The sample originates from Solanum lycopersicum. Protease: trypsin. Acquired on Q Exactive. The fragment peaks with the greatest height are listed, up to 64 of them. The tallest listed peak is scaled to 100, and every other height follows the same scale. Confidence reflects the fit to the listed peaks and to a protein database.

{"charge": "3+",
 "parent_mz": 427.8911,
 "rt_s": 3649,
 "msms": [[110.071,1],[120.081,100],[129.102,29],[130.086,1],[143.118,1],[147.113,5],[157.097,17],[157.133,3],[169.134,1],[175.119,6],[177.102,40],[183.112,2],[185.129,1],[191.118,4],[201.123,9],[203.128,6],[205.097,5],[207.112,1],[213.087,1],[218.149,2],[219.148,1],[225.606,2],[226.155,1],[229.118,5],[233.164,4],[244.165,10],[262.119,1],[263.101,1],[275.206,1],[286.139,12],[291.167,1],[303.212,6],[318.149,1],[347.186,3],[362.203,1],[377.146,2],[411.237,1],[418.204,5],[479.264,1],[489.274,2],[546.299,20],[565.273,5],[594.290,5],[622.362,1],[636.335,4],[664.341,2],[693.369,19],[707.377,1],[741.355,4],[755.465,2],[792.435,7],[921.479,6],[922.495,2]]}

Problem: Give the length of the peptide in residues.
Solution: The peptide has 12 residues.

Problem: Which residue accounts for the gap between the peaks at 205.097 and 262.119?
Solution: The spacing of 57.022 matches glycine (G), whose residue mass is 57.021.

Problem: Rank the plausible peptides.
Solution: GFGVEVFGADRK
Est. probability: 99%

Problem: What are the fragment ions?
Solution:
  120.081 immonium F
  129.102 y_1-H2O
  130.086 y_1-NH3
  147.113 y_1
  157.097 int. GV
  177.102 a_2
  201.123 int. VE-CO
  205.097 b_2
  229.118 int. VE
  262.119 b_3
  286.139 int. GVE
  303.212 y_2
  347.186 y_6^2+
  489.274 y_4
  546.299 y_5
  693.369 y_6
  792.435 y_7
  921.479 y_8

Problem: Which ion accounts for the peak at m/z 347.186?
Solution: Identity of m/z 347.186: y_6^2+ - the last 6 residues (FGADRK), charge 2+.